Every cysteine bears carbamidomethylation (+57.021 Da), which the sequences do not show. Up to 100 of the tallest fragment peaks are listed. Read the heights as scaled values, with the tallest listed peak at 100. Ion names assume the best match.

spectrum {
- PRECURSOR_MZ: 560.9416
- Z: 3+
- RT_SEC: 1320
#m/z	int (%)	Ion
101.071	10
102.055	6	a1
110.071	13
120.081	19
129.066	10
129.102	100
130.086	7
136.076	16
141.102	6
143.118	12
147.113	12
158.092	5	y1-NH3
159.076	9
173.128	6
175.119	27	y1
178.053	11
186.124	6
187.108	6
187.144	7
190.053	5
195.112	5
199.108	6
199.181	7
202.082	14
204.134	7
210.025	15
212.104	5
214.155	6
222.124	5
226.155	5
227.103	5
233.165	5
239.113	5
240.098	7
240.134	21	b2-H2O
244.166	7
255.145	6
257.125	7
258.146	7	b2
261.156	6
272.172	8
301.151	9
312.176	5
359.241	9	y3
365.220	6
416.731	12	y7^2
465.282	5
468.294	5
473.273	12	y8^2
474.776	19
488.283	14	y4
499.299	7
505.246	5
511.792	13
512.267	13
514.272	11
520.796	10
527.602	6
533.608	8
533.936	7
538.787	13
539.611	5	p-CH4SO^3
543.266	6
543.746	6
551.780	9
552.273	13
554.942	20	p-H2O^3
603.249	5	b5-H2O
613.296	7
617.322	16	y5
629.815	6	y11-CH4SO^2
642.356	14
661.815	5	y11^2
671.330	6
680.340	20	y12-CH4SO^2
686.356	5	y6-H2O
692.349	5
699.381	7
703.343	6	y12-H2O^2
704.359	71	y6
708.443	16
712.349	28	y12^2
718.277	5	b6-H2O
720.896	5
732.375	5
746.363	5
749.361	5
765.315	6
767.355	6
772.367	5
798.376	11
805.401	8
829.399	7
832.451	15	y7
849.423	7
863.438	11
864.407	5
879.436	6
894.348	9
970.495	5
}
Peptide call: EKTM[Oxidation]DDLKSEELAR, probability 99%
PTMs: oxidation on M4
Formula: C68H117N19O28S
Calculated monoisotopic mass: 1679.8036 Da
Mass error: -0.4 ppm
Backbone bonds with an ion: 9 of 13
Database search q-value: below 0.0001
Protein: Protein Shroom2 (Shroom2, A2ALU4)
Position in protein: 1176-1189
Protein's organism: Mus musculus
Neutral mass: 1679.803 Da
Stretches of unproven order: E1-K2, M4-D6, L12-A13

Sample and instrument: In terms of species, the sample is from Mus musculus. Experimental condition: material: keratinocytes; genotype: Cre-inducible TurboID-MAP3K1 transgenic. Protein digestion was performed with trypsin. How were the spectra acquired? On Orbitrap Eclipse, using HCD.